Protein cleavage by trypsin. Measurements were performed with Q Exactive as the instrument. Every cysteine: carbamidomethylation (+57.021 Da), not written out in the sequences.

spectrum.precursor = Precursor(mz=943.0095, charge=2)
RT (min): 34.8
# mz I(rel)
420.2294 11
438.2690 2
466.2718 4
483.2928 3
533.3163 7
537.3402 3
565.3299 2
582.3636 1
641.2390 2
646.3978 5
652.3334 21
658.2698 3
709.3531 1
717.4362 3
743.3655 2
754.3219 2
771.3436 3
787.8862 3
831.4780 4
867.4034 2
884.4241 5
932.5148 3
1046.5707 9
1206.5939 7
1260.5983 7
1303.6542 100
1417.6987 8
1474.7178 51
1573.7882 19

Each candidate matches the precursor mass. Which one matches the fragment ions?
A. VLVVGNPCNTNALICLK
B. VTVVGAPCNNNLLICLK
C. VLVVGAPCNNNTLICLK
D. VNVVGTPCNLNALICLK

A

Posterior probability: 99%
Explained peaks: y3 420.2294; y4 533.3163; b6 582.3636; y5 646.3978; y11^2 652.3334; y12^2 709.3531; y6 717.4362; y7 831.4780; y9 1046.5707; y10 1206.5939; y11 1303.6542; y12 1417.6987; y13 1474.7178; y14 1573.7882